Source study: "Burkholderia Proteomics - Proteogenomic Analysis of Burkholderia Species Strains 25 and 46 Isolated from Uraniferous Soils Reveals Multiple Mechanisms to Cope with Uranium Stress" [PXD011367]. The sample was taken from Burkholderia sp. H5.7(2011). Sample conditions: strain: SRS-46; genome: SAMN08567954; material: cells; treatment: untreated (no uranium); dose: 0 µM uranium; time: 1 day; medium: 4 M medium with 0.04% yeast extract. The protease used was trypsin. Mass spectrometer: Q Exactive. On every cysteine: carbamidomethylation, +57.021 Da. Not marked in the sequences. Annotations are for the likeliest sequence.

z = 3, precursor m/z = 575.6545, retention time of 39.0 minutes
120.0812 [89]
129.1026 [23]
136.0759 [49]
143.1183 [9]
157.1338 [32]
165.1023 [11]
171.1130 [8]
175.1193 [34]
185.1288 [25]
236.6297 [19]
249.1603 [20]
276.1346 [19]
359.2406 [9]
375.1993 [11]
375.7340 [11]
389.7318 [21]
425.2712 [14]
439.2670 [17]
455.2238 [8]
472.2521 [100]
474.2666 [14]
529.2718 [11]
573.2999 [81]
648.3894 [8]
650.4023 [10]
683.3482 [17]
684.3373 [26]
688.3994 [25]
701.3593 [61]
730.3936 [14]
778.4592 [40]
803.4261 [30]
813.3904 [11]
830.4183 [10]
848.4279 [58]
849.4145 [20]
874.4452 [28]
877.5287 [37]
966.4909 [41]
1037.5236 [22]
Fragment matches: 175.1193 [y1] | 375.1993 [y3] | 472.2521 [y4] | 236.6297 [y4(2+)] | 573.2999 [y5] | 701.3593 [y6] | 848.4279 [y7] | 650.4023 [b6] | 778.4592 [b8] | 389.7318 [b8(2+)] | 877.5287 [b9] | 439.2670 [b9(2+)] | 455.2238 [y4-NH3] | 683.3482 [y6-H2O] | 684.3373 [y6-NH3] | 830.4183 [y7-H2O] | 529.2718 [y10-H2O(2+)] | 143.1183 [int. GL-CO] | 171.1130 [int. GL] | 276.1346 [int. FQ] | 120.0812 [F immonium]
Peptide matches: {"TKHGLLGAVFQTPAER": "secure, 99%"}
Modified residues: none
Bond coverage: 8 of 15
Measured neutral mass: 1723.942 Da